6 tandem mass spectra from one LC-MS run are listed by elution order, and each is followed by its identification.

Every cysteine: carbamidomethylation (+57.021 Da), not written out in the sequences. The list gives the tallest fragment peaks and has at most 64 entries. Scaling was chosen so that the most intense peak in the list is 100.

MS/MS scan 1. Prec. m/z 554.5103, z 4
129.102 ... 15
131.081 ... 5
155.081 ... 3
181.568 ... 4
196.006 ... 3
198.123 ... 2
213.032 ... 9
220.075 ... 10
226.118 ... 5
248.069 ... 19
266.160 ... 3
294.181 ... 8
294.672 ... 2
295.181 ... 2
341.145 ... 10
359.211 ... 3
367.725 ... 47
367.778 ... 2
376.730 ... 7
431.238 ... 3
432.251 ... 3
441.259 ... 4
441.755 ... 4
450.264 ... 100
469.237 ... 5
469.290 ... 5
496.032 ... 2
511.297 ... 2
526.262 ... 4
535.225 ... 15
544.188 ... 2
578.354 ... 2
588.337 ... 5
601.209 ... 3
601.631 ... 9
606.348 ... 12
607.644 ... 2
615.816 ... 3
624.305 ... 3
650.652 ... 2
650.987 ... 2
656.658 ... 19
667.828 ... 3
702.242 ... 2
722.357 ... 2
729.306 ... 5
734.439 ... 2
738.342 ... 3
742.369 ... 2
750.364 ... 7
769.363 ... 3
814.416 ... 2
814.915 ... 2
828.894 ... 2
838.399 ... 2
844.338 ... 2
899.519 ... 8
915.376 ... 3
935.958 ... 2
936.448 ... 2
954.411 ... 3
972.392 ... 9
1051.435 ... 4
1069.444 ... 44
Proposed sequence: SCPGADKGPDTDDPRSKHKF
Match confidence: fairly high, 90%
Competing matches: nothing close
What each peak is:
129.102 ... 15 = none
131.081 ... 5 = none
155.081 ... 3 = internal PG
181.568 ... 4 = none
196.006 ... 3 = none
198.123 ... 2 = none
213.032 ... 9 = none
220.075 ... 10 = a2
226.118 ... 5 = internal PGA
248.069 ... 19 = b2
266.160 ... 3 = internal KH
294.181 ... 8 = y2
294.672 ... 2 = none
295.181 ... 2 = none
341.145 ... 10 = internal PGAD
359.211 ... 3 = none
367.725 ... 47 = none
367.778 ... 2 = none
376.730 ... 7 = none
431.238 ... 3 = y3
432.251 ... 3 = none
441.259 ... 4 = y7-H2O(2+)
441.755 ... 4 = y7-NH3(2+)
450.264 ... 100 = y7(2+)
469.237 ... 5 = internal PGADK
469.290 ... 5 = internal PRSK
496.032 ... 2 = none
511.297 ... 2 = none
526.262 ... 4 = internal PGADKG
535.225 ... 15 = none
544.188 ... 2 = internal PDTDD
578.354 ... 2 = none
588.337 ... 5 = none
601.209 ... 3 = none
601.631 ... 9 = none
606.348 ... 12 = internal PRSKH
607.644 ... 2 = none
615.816 ... 3 = y10(2+)
624.305 ... 3 = y17(3+)
650.652 ... 2 = none
650.987 ... 2 = none
656.658 ... 19 = y18(3+)
667.828 ... 3 = none
702.242 ... 2 = none
722.357 ... 2 = none
729.306 ... 5 = none
734.439 ... 2 = internal PRSKHK
738.342 ... 3 = none
742.369 ... 2 = none
750.364 ... 7 = y13(2+)
769.363 ... 3 = none
814.416 ... 2 = y14(2+)
814.915 ... 2 = y14(2+)+i
828.894 ... 2 = none
838.399 ... 2 = none
844.338 ... 2 = none
899.519 ... 8 = y7
915.376 ... 3 = none
935.958 ... 2 = y17(2+)
936.448 ... 2 = none
954.411 ... 3 = none
972.392 ... 9 = none
1051.435 ... 4 = none
1069.444 ... 44 = none

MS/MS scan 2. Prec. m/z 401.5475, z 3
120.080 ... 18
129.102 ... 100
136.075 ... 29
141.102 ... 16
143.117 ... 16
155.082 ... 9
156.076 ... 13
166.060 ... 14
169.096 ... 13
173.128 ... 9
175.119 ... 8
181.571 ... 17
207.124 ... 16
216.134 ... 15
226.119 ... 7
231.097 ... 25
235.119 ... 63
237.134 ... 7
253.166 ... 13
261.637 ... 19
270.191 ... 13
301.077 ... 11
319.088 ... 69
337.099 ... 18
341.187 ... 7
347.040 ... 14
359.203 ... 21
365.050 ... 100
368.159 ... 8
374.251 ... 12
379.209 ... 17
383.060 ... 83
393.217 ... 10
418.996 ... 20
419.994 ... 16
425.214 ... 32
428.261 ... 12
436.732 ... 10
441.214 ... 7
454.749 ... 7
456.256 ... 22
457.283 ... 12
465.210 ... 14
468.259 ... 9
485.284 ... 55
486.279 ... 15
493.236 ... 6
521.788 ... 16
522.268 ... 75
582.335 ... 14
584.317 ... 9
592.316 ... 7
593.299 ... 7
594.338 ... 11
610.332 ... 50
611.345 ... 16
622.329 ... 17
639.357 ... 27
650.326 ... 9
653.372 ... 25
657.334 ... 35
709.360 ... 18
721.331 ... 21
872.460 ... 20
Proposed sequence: LRGEPGAPSRY
Match confidence: high, 99%
Competing matches: nothing close
What each peak is:
120.080 ... 18 = none
129.102 ... 100 = none
136.075 ... 29 = immonium Y
141.102 ... 16 = none
143.117 ... 16 = none
155.082 ... 9 = none
156.076 ... 13 = none
166.060 ... 14 = none
169.096 ... 13 = none
173.128 ... 9 = none
175.119 ... 8 = none
181.571 ... 17 = none
207.124 ... 16 = none
216.134 ... 15 = none
226.119 ... 7 = none
231.097 ... 25 = none
235.119 ... 63 = none
237.134 ... 7 = none
253.166 ... 13 = b2-NH3
261.637 ... 19 = y4(2+)
270.191 ... 13 = b2
301.077 ... 11 = none
319.088 ... 69 = none
337.099 ... 18 = none
341.187 ... 7 = b7(2+)
347.040 ... 14 = none
359.203 ... 21 = none
365.050 ... 100 = none
368.159 ... 8 = none
374.251 ... 12 = none
379.209 ... 17 = none
383.060 ... 83 = none
393.217 ... 10 = none
418.996 ... 20 = none
419.994 ... 16 = none
425.214 ... 32 = y3
428.261 ... 12 = a4
436.732 ... 10 = none
441.214 ... 7 = none
454.749 ... 7 = none
456.256 ... 22 = b4
457.283 ... 12 = none
465.210 ... 14 = none
468.259 ... 9 = none
485.284 ... 55 = none
486.279 ... 15 = none
493.236 ... 6 = none
521.788 ... 16 = none
522.268 ... 75 = y4
582.335 ... 14 = a6
584.317 ... 9 = none
592.316 ... 7 = b6-H2O
593.299 ... 7 = y5
594.338 ... 11 = none
610.332 ... 50 = b6
611.345 ... 16 = none
622.329 ... 17 = none
639.357 ... 27 = none
650.326 ... 9 = y6
653.372 ... 25 = none
657.334 ... 35 = none
709.360 ... 18 = none
721.331 ... 21 = none
872.460 ... 20 = none

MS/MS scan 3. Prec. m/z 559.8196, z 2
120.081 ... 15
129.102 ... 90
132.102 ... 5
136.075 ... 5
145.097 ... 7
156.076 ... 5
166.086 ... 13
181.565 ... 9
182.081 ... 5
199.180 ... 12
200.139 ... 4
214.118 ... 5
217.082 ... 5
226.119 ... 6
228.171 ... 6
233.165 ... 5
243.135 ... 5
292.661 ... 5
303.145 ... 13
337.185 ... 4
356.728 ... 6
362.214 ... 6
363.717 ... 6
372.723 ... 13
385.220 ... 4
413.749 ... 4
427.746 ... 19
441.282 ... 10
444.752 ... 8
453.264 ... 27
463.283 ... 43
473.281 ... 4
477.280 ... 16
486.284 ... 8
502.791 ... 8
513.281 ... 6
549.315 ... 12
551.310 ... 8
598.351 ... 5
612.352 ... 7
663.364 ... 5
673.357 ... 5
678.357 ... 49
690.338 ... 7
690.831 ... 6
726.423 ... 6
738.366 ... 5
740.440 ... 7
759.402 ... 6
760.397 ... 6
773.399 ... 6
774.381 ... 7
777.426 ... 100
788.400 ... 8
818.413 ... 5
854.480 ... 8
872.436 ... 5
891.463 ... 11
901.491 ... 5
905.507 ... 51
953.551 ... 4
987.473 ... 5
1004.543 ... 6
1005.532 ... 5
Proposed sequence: GGVKVERQVF
Match confidence: high, 99%
Competing matches: nothing close
What each peak is:
120.081 ... 15 = immonium F
129.102 ... 90 = none
132.102 ... 5 = none
136.075 ... 5 = none
145.097 ... 7 = none
156.076 ... 5 = none
166.086 ... 13 = y1
181.565 ... 9 = none
182.081 ... 5 = none
199.180 ... 12 = none
200.139 ... 4 = none
214.118 ... 5 = b3
217.082 ... 5 = none
226.119 ... 6 = none
228.171 ... 6 = internal VK
233.165 ... 5 = none
243.135 ... 5 = none
292.661 ... 5 = none
303.145 ... 13 = none
337.185 ... 4 = none
356.728 ... 6 = none
362.214 ... 6 = none
363.717 ... 6 = b7(2+)
372.723 ... 13 = none
385.220 ... 4 = internal VER
413.749 ... 4 = none
427.746 ... 19 = b8(2+)
441.282 ... 10 = b5
444.752 ... 8 = y7-NH3(2+)
453.264 ... 27 = y7(2+)
463.283 ... 43 = none
473.281 ... 4 = none
477.280 ... 16 = b9(2+)
486.284 ... 8 = none
502.791 ... 8 = none
513.281 ... 6 = internal VERQ
549.315 ... 12 = y4
551.310 ... 8 = precursor-NH3(2+)
598.351 ... 5 = none
612.352 ... 7 = none
663.364 ... 5 = none
673.357 ... 5 = none
678.357 ... 49 = y5
690.338 ... 7 = none
690.831 ... 6 = none
726.423 ... 6 = b7
738.366 ... 5 = none
740.440 ... 7 = none
759.402 ... 6 = none
760.397 ... 6 = y6-NH3
773.399 ... 6 = none
774.381 ... 7 = none
777.426 ... 100 = y6
788.400 ... 8 = none
818.413 ... 5 = none
854.480 ... 8 = b8
872.436 ... 5 = none
891.463 ... 11 = none
901.491 ... 5 = none
905.507 ... 51 = none
953.551 ... 4 = b9
987.473 ... 5 = none
1004.543 ... 6 = none
1005.532 ... 5 = none

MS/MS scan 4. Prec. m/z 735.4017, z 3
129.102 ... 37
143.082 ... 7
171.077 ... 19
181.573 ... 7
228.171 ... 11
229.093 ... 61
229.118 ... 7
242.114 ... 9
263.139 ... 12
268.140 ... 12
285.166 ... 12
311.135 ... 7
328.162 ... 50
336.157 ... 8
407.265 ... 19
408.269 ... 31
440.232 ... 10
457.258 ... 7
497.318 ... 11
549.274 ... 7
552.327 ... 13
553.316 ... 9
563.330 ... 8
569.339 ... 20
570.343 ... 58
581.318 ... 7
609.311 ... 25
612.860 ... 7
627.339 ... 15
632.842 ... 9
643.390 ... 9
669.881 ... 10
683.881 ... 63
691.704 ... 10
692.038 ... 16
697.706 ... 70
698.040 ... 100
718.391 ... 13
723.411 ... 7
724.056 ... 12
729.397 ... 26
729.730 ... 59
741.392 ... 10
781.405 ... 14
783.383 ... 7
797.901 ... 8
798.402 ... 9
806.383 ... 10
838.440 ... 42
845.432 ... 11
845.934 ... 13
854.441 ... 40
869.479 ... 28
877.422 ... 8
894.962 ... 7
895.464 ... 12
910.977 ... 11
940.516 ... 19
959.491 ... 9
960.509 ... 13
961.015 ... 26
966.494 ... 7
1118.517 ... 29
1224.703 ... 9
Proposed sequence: QRVIPEDGAAARAPEQVQRL
Match confidence: high, 99%
Competing matches: nothing close
What each peak is:
129.102 ... 37 = none
143.082 ... 7 = none
171.077 ... 19 = none
181.573 ... 7 = none
228.171 ... 11 = none
229.093 ... 61 = none
229.118 ... 7 = none
242.114 ... 9 = none
263.139 ... 12 = none
268.140 ... 12 = b2-NH3
285.166 ... 12 = b2
311.135 ... 7 = none
328.162 ... 50 = none
336.157 ... 8 = none
407.265 ... 19 = none
408.269 ... 31 = none
440.232 ... 10 = none
457.258 ... 7 = none
497.318 ... 11 = b4
549.274 ... 7 = none
552.327 ... 13 = none
553.316 ... 9 = none
563.330 ... 8 = none
569.339 ... 20 = none
570.343 ... 58 = none
581.318 ... 7 = none
609.311 ... 25 = none
612.860 ... 7 = none
627.339 ... 15 = none
632.842 ... 9 = b12(2+)
643.390 ... 9 = y5
669.881 ... 10 = none
683.881 ... 63 = y13(2+)
691.704 ... 10 = none
692.038 ... 16 = none
697.706 ... 70 = none
698.040 ... 100 = none
718.391 ... 13 = none
723.411 ... 7 = b6
724.056 ... 12 = none
729.397 ... 26 = precursor-H2O(3+)
729.730 ... 59 = precursor-NH3(3+)
741.392 ... 10 = y14(2+)
781.405 ... 14 = b15(2+)
783.383 ... 7 = none
797.901 ... 8 = none
798.402 ... 9 = none
806.383 ... 10 = none
838.440 ... 42 = b7
845.432 ... 11 = b16(2+)
845.934 ... 13 = y16-NH3(2+)
854.441 ... 40 = y16(2+)
869.479 ... 28 = y7
877.422 ... 8 = none
894.962 ... 7 = b17(2+)
895.464 ... 12 = b8
910.977 ... 11 = y17(2+)
940.516 ... 19 = y8
959.491 ... 9 = none
960.509 ... 13 = y18(2+)
961.015 ... 26 = y18(2+)+i
966.494 ... 7 = b9
1118.517 ... 29 = none
1224.703 ... 9 = none

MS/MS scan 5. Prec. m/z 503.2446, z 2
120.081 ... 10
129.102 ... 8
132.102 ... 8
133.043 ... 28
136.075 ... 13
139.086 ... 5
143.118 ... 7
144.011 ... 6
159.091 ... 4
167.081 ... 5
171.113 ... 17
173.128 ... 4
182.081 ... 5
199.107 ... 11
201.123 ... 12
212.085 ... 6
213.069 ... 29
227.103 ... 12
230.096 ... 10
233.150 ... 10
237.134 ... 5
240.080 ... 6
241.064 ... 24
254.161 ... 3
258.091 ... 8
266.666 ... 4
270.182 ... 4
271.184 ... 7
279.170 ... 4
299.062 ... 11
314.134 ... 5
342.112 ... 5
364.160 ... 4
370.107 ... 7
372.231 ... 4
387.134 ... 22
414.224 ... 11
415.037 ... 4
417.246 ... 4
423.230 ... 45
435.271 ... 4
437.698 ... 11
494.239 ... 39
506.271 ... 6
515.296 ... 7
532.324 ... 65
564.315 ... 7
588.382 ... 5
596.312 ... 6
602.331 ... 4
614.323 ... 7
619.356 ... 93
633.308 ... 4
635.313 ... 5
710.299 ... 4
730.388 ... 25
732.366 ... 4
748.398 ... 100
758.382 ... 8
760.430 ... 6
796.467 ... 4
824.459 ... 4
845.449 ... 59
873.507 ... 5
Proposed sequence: CPESPRFL
Match confidence: high, 99%
Competing matches: nothing close
What each peak is:
120.081 ... 10 = immonium F
129.102 ... 8 = none
132.102 ... 8 = y1
133.043 ... 28 = a1
136.075 ... 13 = none
139.086 ... 5 = none
143.118 ... 7 = none
144.011 ... 6 = none
159.091 ... 4 = none
167.081 ... 5 = none
171.113 ... 17 = none
173.128 ... 4 = none
182.081 ... 5 = none
199.107 ... 11 = internal PE-CO
201.123 ... 12 = none
212.085 ... 6 = none
213.069 ... 29 = none
227.103 ... 12 = internal PE
230.096 ... 10 = a2
233.150 ... 10 = none
237.134 ... 5 = none
240.080 ... 6 = b2-H2O
241.064 ... 24 = none
254.161 ... 3 = internal PR
258.091 ... 8 = b2
266.666 ... 4 = y4(2+)
270.182 ... 4 = none
271.184 ... 7 = none
279.170 ... 4 = y2
299.062 ... 11 = none
314.134 ... 5 = internal PES
342.112 ... 5 = none
364.160 ... 4 = b6(2+)
370.107 ... 7 = none
372.231 ... 4 = none
387.134 ... 22 = b3
414.224 ... 11 = y7-H2O(2+)
415.037 ... 4 = none
417.246 ... 4 = none
423.230 ... 45 = y7(2+)
435.271 ... 4 = y3
437.698 ... 11 = b7(2+)
494.239 ... 39 = precursor-H2O(2+)
506.271 ... 6 = none
515.296 ... 7 = y4-NH3
532.324 ... 65 = y4
564.315 ... 7 = none
588.382 ... 5 = none
596.312 ... 6 = none
602.331 ... 4 = y5-NH3
614.323 ... 7 = none
619.356 ... 93 = y5
633.308 ... 4 = none
635.313 ... 5 = none
710.299 ... 4 = b6-NH3
730.388 ... 25 = y6-H2O
732.366 ... 4 = none
748.398 ... 100 = y6
758.382 ... 8 = none
760.430 ... 6 = none
796.467 ... 4 = none
824.459 ... 4 = none
845.449 ... 59 = y7
873.507 ... 5 = none

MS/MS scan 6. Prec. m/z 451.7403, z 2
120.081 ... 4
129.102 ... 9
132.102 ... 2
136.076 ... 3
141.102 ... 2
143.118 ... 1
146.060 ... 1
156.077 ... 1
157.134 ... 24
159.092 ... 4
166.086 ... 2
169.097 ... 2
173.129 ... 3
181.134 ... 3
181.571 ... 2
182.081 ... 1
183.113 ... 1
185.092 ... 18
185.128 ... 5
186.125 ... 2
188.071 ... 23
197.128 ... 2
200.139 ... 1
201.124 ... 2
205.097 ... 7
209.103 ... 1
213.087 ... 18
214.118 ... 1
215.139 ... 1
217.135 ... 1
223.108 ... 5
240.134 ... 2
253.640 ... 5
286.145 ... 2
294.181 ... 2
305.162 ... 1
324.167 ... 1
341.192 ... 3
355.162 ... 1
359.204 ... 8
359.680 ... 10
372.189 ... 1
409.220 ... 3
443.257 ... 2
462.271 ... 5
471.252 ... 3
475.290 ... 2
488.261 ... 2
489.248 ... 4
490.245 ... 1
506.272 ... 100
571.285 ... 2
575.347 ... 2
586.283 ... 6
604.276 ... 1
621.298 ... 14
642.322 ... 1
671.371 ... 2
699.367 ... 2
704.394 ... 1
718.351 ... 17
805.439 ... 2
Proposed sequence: ALPDPSRF
Match confidence: high, 99%
Competing matches: nothing close
What each peak is:
120.081 ... 4 = immonium F
129.102 ... 9 = none
132.102 ... 2 = none
136.076 ... 3 = none
141.102 ... 2 = none
143.118 ... 1 = none
146.060 ... 1 = none
156.077 ... 1 = none
157.134 ... 24 = a2
159.092 ... 4 = none
166.086 ... 2 = y1
169.097 ... 2 = none
173.129 ... 3 = none
181.134 ... 3 = none
181.571 ... 2 = none
182.081 ... 1 = none
183.113 ... 1 = none
185.092 ... 18 = internal PS
185.128 ... 5 = b2
186.125 ... 2 = none
188.071 ... 23 = none
197.128 ... 2 = none
200.139 ... 1 = none
201.124 ... 2 = none
205.097 ... 7 = none
209.103 ... 1 = none
213.087 ... 18 = internal PD
214.118 ... 1 = none
215.139 ... 1 = none
217.135 ... 1 = none
223.108 ... 5 = none
240.134 ... 2 = none
253.640 ... 5 = y4(2+)
286.145 ... 2 = none
294.181 ... 2 = none
305.162 ... 1 = y2-NH3
324.167 ... 1 = none
341.192 ... 3 = internal PSR
355.162 ... 1 = none
359.204 ... 8 = none
359.680 ... 10 = y6(2+)
372.189 ... 1 = none
409.220 ... 3 = y3
443.257 ... 2 = none
462.271 ... 5 = none
471.252 ... 3 = none
475.290 ... 2 = none
488.261 ... 2 = y4-H2O
489.248 ... 4 = y4-NH3
490.245 ... 1 = none
506.272 ... 100 = y4
571.285 ... 2 = none
575.347 ... 2 = none
586.283 ... 6 = none
604.276 ... 1 = y5-NH3
621.298 ... 14 = y5
642.322 ... 1 = none
671.371 ... 2 = none
699.367 ... 2 = none
704.394 ... 1 = none
718.351 ... 17 = y6
805.439 ... 2 = none

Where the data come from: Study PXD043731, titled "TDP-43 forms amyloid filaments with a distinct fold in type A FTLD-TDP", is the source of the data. The sample was sourced from Homo sapiens. Digestion enzyme: chymotrypsin. Fragmentation by HCD; spectra measured on Orbitrap Eclipse.